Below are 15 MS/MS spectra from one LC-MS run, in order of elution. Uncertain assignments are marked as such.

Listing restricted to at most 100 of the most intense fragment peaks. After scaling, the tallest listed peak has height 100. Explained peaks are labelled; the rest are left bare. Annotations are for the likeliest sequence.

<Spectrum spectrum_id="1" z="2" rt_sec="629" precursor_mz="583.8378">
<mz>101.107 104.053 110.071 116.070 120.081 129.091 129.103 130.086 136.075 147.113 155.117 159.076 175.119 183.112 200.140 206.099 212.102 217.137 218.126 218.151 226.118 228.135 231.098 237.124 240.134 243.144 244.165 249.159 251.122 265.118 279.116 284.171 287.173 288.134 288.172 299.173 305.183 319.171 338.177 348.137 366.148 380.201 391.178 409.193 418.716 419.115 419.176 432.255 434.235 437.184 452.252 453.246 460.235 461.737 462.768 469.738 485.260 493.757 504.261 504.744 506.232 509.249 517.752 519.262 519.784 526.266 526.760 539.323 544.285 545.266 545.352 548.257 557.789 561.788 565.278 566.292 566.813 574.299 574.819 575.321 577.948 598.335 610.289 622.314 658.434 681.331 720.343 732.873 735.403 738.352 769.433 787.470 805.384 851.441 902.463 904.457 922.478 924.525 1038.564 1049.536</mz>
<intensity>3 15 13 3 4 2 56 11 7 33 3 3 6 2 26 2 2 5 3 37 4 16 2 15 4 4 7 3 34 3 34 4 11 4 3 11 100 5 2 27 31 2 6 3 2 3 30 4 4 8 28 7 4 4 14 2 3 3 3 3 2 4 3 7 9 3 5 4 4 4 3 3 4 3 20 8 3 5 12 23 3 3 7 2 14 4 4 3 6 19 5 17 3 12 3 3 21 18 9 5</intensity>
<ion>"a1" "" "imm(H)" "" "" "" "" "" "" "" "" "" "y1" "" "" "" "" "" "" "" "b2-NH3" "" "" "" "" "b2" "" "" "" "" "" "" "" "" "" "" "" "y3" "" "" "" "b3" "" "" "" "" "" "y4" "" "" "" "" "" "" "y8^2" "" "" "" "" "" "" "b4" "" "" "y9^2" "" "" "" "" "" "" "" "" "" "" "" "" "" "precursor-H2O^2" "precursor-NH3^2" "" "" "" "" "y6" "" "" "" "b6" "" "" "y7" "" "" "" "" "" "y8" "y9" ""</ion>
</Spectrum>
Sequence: KNHEILIGSR
Reliability: good

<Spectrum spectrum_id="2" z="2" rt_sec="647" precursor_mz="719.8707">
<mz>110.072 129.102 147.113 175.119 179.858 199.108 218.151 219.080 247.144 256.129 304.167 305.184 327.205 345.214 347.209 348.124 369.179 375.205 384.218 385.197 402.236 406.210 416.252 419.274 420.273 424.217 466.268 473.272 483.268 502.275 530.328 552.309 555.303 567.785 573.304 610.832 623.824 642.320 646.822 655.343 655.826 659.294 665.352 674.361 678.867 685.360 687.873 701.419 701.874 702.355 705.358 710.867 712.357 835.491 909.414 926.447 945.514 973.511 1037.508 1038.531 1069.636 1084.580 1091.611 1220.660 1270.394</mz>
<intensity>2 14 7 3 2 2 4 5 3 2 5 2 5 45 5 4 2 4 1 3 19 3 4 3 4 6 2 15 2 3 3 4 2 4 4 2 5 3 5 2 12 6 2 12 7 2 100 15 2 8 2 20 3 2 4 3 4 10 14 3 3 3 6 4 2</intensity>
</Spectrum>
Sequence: no peptide assigned

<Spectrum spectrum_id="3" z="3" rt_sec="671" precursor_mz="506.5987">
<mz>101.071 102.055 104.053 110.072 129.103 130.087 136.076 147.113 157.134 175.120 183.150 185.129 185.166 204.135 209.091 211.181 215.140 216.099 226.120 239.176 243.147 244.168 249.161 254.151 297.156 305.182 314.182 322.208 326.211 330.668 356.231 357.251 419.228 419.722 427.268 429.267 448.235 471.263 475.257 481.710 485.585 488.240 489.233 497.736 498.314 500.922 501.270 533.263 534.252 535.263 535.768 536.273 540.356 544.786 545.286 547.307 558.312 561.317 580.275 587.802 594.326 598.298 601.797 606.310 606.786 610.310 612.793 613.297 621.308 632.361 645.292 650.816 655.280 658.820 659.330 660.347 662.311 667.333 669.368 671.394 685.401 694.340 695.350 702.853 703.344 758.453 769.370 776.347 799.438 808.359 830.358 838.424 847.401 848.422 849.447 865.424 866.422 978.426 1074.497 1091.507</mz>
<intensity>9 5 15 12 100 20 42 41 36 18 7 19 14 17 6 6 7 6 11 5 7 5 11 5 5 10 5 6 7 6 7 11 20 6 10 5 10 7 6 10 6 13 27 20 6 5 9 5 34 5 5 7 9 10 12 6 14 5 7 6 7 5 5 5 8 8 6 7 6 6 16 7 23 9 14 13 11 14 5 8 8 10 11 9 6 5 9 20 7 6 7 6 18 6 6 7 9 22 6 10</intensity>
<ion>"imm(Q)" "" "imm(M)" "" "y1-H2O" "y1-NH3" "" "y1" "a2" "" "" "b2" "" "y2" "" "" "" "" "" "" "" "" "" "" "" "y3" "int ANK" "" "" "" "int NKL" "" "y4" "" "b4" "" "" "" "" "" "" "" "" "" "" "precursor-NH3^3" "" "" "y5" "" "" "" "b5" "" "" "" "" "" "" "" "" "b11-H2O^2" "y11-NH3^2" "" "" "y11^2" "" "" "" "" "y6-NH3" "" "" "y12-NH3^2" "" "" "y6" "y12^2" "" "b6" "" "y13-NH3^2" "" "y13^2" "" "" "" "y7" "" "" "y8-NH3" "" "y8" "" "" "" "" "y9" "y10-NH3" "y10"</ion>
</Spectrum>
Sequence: LANKLMANQN[+0.9840]NTGK
Reliability: good

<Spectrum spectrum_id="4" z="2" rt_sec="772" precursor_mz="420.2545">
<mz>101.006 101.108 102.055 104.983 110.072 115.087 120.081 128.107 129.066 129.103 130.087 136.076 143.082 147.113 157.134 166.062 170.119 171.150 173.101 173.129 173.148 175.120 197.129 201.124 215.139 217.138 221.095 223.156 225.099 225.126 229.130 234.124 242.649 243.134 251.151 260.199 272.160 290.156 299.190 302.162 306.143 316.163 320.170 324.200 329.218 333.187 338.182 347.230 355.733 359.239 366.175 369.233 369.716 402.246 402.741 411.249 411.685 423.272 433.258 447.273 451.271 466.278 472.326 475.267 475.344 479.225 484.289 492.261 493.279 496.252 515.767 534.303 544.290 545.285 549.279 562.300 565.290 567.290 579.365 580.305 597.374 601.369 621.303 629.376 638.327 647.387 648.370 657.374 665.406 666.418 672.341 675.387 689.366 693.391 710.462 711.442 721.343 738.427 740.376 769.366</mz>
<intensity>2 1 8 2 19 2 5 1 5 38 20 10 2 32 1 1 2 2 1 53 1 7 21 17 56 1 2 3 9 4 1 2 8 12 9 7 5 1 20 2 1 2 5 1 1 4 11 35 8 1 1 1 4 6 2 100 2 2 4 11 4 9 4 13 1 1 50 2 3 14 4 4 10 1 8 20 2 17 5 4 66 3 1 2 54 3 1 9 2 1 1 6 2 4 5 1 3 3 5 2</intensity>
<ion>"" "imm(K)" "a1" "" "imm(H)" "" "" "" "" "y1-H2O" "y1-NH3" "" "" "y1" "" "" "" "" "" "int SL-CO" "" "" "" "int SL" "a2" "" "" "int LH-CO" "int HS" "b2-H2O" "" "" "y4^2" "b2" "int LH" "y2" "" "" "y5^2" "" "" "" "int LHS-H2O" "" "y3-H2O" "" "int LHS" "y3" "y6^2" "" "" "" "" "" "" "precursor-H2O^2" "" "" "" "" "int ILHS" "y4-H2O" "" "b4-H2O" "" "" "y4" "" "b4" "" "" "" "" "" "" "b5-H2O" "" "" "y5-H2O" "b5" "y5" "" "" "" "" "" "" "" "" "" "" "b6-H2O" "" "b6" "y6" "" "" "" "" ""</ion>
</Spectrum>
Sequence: EILHSLK
Reliability: firm

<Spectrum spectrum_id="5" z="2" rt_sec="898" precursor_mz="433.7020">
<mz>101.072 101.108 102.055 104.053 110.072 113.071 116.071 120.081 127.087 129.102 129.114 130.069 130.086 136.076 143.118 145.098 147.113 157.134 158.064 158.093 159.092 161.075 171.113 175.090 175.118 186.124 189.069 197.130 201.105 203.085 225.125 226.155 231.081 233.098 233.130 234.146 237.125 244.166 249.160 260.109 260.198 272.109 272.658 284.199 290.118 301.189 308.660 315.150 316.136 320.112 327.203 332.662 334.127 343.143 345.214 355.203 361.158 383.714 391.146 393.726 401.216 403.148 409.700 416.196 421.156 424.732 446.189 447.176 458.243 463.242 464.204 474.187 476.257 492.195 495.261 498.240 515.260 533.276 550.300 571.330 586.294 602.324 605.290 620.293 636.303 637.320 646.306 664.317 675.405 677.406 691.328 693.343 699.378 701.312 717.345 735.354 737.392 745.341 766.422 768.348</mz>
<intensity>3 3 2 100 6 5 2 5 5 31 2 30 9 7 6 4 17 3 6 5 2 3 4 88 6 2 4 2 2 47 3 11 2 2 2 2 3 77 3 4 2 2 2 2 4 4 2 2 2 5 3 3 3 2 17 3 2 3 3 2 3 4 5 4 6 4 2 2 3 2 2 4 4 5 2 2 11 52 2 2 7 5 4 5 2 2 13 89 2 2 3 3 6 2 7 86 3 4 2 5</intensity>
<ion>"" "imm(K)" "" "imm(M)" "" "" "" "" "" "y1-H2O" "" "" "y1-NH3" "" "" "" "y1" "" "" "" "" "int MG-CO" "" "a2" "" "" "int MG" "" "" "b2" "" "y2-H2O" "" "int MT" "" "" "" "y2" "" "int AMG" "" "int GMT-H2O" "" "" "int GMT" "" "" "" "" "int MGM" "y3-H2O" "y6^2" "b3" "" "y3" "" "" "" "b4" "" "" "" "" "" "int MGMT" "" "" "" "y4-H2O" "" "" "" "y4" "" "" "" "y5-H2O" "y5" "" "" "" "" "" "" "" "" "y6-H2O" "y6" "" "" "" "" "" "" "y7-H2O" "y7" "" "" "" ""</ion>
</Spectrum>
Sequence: MAMGMTPK
Reliability: firm

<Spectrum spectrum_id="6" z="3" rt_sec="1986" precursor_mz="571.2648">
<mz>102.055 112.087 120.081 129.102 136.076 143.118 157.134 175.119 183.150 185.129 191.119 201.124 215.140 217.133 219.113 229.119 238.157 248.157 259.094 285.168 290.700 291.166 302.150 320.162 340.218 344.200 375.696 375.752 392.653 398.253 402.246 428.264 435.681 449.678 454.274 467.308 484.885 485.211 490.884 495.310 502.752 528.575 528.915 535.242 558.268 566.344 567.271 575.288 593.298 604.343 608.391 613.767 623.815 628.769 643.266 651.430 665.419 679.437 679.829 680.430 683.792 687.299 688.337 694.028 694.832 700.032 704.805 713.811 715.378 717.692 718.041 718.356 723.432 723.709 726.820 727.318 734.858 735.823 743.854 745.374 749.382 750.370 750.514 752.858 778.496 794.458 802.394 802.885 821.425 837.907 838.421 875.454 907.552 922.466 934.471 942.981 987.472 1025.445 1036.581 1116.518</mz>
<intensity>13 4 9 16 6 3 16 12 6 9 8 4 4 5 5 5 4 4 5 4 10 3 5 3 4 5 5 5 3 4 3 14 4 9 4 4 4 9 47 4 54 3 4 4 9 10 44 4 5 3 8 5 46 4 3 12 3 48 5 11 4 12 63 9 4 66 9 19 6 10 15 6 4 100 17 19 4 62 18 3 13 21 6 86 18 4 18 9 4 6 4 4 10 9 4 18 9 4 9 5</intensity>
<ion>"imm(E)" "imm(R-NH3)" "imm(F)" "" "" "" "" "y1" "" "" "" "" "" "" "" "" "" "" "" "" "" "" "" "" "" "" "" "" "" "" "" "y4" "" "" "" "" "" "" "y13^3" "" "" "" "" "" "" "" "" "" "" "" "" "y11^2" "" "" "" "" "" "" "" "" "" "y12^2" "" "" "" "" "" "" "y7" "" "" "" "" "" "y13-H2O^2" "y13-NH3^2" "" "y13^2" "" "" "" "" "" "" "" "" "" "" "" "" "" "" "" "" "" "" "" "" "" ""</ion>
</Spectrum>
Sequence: GAIPFMENVGTEPVGR and a calcium ion in place of two protons (+37.947 Da), position not fixed by the fragments
Reliability: speculative

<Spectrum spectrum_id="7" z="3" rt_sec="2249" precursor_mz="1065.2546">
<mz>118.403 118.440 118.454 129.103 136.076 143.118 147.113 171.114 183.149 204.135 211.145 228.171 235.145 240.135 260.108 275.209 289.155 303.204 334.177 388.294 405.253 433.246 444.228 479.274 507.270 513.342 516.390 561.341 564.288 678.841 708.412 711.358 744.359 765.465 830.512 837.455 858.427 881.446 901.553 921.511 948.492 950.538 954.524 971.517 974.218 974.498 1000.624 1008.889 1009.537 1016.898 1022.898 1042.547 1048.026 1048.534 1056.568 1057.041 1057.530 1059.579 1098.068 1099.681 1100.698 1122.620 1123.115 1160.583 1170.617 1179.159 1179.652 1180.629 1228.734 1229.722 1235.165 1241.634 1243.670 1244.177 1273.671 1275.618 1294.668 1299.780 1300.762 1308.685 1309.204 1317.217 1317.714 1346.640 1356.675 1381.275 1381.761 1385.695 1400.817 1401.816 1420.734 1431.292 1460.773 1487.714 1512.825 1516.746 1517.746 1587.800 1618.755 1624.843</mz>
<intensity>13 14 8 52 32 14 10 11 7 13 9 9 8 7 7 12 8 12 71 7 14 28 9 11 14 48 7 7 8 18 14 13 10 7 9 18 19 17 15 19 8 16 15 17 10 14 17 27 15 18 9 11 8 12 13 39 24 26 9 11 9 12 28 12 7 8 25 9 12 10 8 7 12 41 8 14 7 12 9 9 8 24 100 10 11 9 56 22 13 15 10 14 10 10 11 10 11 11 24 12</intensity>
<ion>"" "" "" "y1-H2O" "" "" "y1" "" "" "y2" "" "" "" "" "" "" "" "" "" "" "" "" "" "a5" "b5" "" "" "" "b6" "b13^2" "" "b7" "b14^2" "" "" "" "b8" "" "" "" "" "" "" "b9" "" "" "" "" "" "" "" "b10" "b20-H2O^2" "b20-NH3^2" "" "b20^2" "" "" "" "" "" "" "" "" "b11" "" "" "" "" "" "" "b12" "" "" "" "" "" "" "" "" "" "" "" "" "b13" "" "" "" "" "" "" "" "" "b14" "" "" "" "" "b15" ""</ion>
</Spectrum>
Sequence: IANAHGFFIAQADMMPLVGKSLGPVLGPRGK at M+1
Reliability: good

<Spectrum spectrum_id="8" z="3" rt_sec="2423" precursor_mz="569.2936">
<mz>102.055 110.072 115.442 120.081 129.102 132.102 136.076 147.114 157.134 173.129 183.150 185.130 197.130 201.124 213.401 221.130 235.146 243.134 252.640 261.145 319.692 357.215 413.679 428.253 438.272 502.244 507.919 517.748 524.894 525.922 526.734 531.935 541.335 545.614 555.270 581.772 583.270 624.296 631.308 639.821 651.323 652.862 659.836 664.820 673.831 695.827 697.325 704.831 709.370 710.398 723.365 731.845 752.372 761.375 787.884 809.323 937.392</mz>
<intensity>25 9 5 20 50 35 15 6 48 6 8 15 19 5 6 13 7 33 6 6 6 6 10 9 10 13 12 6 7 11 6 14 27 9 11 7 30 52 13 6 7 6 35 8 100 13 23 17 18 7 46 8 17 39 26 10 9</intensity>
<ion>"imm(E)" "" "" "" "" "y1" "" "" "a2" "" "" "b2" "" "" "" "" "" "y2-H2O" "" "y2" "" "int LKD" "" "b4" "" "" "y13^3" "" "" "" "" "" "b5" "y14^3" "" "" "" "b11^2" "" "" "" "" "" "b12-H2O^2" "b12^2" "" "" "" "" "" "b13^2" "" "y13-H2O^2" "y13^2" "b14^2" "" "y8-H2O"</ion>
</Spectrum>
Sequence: ALKDIPLEDVDVVEI with a calcium ion in place of two protons (+37.947 Da) (unlocalised)
Reliability: good

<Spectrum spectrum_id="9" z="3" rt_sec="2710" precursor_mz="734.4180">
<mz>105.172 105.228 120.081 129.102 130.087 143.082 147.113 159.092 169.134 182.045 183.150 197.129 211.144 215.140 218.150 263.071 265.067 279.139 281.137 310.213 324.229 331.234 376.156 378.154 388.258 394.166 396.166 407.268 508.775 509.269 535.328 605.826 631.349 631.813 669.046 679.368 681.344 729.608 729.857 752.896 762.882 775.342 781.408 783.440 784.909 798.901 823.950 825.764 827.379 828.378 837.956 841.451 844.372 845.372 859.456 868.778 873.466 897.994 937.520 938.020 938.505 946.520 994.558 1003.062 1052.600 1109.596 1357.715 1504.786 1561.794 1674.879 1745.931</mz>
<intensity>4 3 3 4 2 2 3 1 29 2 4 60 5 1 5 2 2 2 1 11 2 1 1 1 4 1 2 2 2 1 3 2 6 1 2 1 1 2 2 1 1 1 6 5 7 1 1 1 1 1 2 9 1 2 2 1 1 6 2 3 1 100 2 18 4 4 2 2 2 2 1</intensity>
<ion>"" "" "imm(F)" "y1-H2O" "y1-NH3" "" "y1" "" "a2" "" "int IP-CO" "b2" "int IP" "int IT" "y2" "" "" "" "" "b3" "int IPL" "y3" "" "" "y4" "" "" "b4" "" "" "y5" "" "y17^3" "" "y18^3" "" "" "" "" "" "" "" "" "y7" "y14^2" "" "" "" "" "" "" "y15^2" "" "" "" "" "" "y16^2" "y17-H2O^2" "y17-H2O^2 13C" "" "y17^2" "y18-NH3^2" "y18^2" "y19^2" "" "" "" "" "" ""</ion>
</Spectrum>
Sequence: PVIPLITGQRVEDTFFGLAK
Reliability: firm

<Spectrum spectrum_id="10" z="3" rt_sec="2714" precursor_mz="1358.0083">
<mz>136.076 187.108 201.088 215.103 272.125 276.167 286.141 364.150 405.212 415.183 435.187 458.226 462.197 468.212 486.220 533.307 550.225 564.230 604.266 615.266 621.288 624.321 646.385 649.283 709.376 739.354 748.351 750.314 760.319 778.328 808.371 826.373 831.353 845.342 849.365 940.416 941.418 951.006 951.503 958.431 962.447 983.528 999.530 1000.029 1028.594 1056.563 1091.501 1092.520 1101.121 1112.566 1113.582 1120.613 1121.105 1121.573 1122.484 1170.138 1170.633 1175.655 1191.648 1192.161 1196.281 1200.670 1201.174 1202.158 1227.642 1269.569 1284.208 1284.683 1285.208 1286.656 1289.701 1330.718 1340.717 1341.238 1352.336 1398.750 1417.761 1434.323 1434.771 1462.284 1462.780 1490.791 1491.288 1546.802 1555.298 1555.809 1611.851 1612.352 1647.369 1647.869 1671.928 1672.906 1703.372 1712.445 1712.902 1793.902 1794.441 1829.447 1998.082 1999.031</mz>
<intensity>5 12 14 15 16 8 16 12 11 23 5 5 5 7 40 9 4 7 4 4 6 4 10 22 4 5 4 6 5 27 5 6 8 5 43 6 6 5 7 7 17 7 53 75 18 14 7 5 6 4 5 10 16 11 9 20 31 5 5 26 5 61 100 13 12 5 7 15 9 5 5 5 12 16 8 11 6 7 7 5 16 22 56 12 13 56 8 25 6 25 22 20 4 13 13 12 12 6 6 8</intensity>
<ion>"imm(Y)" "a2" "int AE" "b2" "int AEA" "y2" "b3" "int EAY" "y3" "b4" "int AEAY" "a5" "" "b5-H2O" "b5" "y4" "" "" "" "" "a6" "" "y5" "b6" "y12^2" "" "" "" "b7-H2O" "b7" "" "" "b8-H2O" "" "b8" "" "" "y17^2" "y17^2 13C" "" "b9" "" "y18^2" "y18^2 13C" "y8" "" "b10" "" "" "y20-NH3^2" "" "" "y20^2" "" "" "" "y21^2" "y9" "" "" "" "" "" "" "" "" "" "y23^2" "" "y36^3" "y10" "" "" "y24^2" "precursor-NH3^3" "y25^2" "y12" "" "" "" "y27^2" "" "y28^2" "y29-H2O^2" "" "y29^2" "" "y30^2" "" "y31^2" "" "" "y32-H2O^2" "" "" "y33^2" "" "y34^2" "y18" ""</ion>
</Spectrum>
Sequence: DVAEAYEAIEGGADIIDVKN[+0.9840]PPEGSLGANFPWVIKETR
Reliability: fair

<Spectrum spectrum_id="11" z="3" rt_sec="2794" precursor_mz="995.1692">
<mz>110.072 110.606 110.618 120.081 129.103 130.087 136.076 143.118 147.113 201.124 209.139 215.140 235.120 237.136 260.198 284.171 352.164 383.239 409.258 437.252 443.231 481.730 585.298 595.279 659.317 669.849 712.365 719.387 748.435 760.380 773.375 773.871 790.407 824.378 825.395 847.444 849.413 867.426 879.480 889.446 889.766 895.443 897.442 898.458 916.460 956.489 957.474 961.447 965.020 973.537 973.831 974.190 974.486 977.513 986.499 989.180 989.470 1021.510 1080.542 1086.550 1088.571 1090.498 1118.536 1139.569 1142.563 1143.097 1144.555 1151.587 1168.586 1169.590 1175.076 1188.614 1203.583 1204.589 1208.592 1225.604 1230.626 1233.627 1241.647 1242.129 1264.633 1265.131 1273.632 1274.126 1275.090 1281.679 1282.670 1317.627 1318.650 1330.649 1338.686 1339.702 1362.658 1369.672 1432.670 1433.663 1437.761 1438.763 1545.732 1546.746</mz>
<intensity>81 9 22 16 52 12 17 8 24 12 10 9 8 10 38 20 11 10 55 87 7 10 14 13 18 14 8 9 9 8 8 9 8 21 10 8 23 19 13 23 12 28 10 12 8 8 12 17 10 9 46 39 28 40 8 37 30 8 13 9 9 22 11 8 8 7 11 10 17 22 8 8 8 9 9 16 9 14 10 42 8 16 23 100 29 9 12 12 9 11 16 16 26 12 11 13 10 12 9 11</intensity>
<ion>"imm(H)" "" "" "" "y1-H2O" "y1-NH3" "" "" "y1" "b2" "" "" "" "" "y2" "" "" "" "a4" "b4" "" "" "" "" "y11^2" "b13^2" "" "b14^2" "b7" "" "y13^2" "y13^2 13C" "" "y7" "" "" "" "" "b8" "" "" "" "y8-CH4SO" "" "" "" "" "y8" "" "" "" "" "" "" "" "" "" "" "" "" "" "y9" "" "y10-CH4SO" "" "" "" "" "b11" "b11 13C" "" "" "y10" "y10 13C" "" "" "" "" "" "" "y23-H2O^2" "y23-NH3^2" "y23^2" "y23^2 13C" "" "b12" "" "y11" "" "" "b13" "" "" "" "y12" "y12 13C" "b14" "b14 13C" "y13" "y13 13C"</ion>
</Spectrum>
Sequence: ISVHPTLMMSALGVIDNIEHTNSM[+15.9949]DLK at M+1
Reliability: good

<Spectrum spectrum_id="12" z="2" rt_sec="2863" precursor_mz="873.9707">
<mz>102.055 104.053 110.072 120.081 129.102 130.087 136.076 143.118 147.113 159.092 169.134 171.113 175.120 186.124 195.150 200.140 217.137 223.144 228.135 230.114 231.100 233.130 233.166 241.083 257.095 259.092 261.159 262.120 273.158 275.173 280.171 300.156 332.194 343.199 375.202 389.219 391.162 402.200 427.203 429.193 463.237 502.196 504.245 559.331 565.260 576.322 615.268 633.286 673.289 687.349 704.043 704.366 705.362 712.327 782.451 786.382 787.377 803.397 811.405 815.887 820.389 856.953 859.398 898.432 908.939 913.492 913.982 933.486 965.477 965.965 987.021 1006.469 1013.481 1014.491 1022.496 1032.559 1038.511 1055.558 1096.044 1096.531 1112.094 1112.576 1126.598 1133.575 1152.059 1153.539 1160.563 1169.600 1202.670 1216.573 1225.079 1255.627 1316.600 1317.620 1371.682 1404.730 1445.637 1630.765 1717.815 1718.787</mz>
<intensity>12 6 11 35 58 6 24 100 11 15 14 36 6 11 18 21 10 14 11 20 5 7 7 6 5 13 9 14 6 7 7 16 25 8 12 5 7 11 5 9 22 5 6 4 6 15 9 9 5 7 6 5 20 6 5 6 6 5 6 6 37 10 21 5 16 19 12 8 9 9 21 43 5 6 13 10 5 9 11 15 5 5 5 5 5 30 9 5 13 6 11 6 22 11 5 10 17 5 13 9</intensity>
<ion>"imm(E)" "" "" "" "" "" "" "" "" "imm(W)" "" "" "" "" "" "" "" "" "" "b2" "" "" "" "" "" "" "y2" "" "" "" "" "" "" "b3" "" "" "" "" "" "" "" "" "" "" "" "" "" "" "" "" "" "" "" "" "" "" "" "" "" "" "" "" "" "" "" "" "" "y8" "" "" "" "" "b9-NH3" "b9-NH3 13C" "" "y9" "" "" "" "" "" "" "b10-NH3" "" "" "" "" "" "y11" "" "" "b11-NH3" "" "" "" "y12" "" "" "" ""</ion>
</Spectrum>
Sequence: TQIW[+15.9949]GIVSELETIKN
Reliability: tentative

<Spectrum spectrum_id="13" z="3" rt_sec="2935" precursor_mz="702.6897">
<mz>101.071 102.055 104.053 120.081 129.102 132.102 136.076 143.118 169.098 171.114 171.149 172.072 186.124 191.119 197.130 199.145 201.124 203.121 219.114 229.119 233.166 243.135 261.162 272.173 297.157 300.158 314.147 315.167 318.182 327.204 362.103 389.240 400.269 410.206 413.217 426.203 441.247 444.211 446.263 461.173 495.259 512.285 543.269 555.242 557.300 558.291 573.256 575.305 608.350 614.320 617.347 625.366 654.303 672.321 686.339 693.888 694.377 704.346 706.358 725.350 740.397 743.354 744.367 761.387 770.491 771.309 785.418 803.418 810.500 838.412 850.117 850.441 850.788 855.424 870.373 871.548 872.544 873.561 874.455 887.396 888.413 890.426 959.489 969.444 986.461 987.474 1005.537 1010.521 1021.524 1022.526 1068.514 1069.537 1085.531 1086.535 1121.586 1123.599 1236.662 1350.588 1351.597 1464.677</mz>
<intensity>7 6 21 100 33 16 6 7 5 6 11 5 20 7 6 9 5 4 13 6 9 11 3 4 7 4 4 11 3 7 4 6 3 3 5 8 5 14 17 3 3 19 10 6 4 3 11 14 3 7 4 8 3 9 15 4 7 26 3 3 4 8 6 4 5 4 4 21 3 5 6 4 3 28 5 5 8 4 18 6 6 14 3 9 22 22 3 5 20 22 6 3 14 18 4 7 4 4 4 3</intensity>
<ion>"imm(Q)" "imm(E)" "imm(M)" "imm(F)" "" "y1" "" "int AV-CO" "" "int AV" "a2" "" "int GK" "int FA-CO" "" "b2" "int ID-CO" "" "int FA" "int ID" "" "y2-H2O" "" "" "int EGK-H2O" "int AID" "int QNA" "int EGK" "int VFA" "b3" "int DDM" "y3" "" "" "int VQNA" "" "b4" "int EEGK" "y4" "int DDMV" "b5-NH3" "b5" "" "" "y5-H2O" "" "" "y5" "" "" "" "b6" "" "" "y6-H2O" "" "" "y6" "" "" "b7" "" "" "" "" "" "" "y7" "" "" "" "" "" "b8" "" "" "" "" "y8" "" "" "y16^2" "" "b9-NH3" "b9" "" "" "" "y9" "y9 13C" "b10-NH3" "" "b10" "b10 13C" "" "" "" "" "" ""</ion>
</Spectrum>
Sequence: VVQNAIDDMVFAVEEGKEI
Reliability: firm

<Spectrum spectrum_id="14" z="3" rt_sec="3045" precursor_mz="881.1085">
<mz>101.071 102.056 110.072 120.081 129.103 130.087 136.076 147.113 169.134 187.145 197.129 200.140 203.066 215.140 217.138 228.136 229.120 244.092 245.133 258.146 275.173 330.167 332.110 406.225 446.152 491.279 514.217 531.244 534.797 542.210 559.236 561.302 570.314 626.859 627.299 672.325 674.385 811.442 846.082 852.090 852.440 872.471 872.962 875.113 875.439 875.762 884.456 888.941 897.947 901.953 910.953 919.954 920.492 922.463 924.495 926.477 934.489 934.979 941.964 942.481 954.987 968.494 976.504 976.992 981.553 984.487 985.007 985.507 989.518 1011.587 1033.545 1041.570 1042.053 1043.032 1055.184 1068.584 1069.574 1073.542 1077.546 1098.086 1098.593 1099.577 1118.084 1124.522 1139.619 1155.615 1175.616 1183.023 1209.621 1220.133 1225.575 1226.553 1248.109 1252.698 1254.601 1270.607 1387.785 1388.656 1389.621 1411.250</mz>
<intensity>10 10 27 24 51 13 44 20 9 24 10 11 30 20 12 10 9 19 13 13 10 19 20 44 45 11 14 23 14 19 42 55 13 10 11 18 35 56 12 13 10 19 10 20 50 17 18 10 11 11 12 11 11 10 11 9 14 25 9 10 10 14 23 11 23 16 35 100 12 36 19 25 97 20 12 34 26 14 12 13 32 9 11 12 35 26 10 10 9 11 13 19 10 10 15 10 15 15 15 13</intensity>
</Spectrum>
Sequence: no reliable match

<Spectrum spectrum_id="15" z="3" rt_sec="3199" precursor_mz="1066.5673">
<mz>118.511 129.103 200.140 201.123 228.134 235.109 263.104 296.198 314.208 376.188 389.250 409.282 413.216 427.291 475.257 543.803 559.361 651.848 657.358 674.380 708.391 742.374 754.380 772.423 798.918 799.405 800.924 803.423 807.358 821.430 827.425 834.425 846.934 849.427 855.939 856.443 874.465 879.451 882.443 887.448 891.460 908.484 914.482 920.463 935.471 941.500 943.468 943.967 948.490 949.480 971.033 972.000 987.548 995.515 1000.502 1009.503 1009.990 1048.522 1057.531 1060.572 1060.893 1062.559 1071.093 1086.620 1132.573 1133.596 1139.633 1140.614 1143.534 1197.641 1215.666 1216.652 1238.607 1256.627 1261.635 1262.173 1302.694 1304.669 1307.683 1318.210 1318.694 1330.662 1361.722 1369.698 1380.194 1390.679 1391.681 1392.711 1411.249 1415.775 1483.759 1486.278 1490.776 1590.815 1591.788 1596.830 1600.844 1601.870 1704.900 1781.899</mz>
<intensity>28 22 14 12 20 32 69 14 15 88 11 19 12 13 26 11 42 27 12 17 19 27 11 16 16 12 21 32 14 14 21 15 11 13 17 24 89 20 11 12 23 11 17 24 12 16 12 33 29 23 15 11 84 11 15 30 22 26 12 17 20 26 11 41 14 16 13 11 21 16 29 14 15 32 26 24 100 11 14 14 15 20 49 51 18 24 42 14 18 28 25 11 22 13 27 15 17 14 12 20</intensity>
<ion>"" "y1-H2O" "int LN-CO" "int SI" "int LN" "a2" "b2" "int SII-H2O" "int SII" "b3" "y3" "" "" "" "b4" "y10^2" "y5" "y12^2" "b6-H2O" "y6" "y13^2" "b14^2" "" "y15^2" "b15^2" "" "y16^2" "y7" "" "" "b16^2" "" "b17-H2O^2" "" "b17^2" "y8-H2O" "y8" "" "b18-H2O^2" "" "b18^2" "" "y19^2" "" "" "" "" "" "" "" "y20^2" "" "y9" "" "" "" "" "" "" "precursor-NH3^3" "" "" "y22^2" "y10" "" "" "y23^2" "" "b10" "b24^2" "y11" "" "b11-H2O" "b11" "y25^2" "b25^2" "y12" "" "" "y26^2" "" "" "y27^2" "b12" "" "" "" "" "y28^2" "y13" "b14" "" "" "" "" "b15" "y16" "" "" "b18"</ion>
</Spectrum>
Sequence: DFIVSIEDHSIIGGLGGAISEVIAEDGLNKK at M+1
Reliability: firm

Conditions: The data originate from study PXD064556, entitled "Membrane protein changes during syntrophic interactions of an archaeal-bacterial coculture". Organisms in this study: Nitratidesulfovibrio vulgaris str. Hildenborough and Methanococcus maripaludis S2. Sample conditions: treatment: monoculture; material: whole cells; medium: CCMA medium, anaerobic, 37 °C; time: stationary phase. The digestion used trypsin. MS/MS on Orbitrap Exploris 480, fragmentation by HCD.